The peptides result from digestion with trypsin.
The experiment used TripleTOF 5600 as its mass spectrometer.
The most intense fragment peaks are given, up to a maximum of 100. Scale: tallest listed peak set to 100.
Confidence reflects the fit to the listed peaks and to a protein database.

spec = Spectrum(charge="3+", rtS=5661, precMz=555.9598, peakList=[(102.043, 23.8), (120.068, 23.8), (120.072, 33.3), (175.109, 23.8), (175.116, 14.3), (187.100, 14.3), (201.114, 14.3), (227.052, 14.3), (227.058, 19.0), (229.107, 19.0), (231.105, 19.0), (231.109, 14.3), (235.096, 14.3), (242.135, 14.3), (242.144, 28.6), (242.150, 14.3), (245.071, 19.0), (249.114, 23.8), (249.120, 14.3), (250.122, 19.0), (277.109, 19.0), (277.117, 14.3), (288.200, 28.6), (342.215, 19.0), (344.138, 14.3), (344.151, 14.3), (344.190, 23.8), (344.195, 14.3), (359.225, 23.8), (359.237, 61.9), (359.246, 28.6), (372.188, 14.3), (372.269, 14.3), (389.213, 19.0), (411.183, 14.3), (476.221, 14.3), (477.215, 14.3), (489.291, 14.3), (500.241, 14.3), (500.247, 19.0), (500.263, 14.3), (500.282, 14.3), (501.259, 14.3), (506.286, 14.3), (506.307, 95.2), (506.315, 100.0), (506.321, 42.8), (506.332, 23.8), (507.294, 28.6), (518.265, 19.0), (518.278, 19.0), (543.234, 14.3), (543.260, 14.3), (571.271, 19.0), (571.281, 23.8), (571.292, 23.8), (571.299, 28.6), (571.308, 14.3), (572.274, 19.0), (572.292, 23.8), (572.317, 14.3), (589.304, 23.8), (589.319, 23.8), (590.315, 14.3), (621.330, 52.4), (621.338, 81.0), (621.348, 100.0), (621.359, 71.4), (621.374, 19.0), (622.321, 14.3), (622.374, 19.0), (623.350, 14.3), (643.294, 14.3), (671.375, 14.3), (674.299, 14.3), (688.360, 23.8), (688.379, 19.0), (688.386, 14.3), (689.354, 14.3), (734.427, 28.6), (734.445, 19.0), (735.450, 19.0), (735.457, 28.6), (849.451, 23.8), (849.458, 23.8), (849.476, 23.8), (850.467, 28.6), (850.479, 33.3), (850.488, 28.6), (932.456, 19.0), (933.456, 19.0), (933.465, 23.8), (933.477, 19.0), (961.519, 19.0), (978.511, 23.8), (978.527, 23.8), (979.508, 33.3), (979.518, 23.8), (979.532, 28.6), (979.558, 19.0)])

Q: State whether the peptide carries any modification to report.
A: No, nothing to report.

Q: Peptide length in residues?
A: Residue count: 14.

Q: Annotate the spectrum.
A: y4 506.31 | y5 621.34 | y3 359.24 | y2 288.20 | y6 734.43 | b5-H2O 571.29 | b5 589.30 | b6 688.36 | y7 849.45 | y3-NH3 342.22 | b4-H2O 500.25 | b4 518.27 | b5-NH3 572.27 | y1 175.12 | a2 249.12 | b2 277.12 | b3-H2O 372.19 | y4-NH3 489.29

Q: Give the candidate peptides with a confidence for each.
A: {"EFIQAVEDLDFALR": "99%"}

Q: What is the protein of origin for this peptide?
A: Oxygen-evolving enhancer protein 3, chloroplastic (PSBQ, P12852), residues 160 to 173.

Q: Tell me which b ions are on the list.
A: b2, b4, b5 and b6.

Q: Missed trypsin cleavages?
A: Count: 0.